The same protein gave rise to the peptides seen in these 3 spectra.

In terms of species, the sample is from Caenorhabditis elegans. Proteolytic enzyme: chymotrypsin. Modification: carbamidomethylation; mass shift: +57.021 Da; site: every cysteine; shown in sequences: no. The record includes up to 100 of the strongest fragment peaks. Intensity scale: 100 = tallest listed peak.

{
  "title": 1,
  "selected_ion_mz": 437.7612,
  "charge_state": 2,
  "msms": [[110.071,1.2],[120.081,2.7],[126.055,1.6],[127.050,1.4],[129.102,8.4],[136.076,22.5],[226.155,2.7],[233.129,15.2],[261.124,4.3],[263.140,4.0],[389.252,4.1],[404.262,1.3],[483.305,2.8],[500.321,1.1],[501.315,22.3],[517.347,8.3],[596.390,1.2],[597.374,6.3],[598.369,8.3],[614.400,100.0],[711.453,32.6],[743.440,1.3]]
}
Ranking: {"YPPKTRL": "99%"}
Peaks accounted for: y5 614.400; y6 711.453; imm Y 136.076; a2 233.129; y4 517.347; y5-NH3 597.374; b2 261.124; y3 389.252; int. PKTR 483.305; int. PK 226.155; y5-H2O 596.390; y4-NH3 500.321

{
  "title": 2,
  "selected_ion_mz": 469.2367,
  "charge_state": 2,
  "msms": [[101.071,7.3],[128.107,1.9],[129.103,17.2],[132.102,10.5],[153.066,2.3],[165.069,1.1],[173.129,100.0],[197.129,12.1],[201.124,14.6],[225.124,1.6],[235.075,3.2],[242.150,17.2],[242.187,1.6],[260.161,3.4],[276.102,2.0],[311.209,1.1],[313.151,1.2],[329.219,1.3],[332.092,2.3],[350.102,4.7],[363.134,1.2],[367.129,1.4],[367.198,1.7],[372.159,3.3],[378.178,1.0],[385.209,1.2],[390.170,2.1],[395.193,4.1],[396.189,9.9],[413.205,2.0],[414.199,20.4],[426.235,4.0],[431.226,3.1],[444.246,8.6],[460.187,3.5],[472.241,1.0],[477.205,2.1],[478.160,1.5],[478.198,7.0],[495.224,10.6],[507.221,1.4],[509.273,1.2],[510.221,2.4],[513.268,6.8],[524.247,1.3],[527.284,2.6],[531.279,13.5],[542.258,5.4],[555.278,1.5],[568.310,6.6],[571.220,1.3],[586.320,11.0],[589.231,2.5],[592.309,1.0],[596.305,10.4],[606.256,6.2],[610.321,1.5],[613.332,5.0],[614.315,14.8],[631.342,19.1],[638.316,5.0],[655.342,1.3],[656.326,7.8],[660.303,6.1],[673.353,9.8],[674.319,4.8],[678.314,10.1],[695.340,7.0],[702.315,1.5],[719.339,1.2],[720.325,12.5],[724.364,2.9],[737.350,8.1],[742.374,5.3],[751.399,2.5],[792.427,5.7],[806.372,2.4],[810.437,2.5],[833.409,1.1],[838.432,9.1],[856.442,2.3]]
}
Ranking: {"SLKDSM[Oxidation]QL": "99%"}
Peaks accounted for: a2 173.129; y2-H2O 242.150; b6-CH4SO 614.315; b2 201.124; b5 531.279; y6-NH3 720.325; y1 132.102; b6 678.314; y6-CH4SO 673.353; b4 444.246; y6 737.350; imm Q 101.071; int. KDSM[Oxidation] 478.198; b5-H2O 513.268; b6-H2O 660.303; b7-CH4SO 742.374; int. DSM[Oxidation] 350.102; b4-H2O 426.235; y2 260.161; int. SM[Oxidation] 235.075; b7 806.372; int. DSM[Oxidation]-H2O 332.092; y4-NH3 477.205; y3-NH3 390.170; int. M[Oxidation]Q 276.102; int. LK 242.187; int. DSM[Oxidation]Q 478.160; b3 329.219; y6-H2O 719.339; int. SM[Oxidation]Q 363.134; y7-NH3 833.409; b3-H2O 311.209

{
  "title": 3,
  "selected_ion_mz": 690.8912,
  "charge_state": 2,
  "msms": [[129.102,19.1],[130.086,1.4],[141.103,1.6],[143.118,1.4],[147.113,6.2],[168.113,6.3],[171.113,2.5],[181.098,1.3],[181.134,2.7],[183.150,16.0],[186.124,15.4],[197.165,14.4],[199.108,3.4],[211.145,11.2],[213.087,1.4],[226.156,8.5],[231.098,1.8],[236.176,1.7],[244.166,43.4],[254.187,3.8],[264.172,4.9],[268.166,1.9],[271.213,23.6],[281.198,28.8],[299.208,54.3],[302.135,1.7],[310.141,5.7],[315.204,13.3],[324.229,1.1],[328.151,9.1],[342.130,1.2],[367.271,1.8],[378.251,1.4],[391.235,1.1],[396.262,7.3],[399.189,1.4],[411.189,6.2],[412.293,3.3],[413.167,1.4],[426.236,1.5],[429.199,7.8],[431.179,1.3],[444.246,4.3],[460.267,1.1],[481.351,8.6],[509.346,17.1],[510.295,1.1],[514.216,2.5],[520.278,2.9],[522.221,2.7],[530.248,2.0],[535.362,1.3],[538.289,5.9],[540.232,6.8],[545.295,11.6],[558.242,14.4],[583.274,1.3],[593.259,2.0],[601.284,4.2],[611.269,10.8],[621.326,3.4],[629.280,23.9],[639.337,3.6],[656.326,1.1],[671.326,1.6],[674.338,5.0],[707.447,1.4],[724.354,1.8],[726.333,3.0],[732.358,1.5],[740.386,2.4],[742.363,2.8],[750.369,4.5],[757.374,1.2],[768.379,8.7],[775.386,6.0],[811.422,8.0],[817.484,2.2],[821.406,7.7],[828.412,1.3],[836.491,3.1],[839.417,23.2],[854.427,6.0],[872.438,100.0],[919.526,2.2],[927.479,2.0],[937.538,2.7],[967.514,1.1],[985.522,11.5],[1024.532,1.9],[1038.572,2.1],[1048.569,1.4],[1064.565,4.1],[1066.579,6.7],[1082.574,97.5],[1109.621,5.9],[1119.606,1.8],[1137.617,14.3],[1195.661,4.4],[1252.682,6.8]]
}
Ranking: {"KGIPLPTETEAPK": "99%"}
Peaks accounted for: y8 872.438; y10 1082.574; b3 299.208; y2 244.166; b3-H2O 281.198; int. PTETEA 629.280; a3 271.213; y1-H2O 129.102; b5 509.346; int. IP-CO 183.150; b2 186.124; int. PTETE 558.242; b11 1137.617; y3 315.204; y5 545.295; y9 985.522; int. IP 211.145; int. PTE 328.151; a5 481.351; y2-H2O 226.156; int. PTET 429.199; b4 396.262; y12 1252.682; b10 1066.579; b2-H2O 168.113; y1 147.113; y8-H2O 854.427; y7 775.386; a11 1109.621; int. PLPTE 538.289; int. PTE-H2O 310.141; y6 674.338; y11 1195.661; y4 444.246; y10-H2O 1064.565; int. PLPTET 639.337; int. PT 199.108; b8 836.491; b9 937.538; int. GI 171.113; b9-H2O 919.526; int. GIP 268.166; int. TE 231.098; b11-H2O 1119.606; int. TEA 302.135; y4-H2O 426.236; b10-H2O 1048.569; int. TEAP 399.189; b7 707.447; b4-H2O 378.251; int. GI-CO 143.118; y1-NH3 130.086; int. TE-H2O 213.087; int. PT-H2O 181.098; int. ETEA 431.179; y7-H2O 757.374; y6-H2O 656.326; int. IPL 324.229; b9-H2O^2 460.267; y9-H2O 967.514

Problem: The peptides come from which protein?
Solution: ATP synthase F(0) complex subunit B1, mitochondrial (asb-1, Q20053).

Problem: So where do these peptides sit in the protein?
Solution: KGIPLPTETEAPK (47-59), YPPKTRL (101-107), SLKDSMQL (221-228).

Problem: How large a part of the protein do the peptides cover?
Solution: The peptides cover 28 of the 301 residues, i.e. 9%.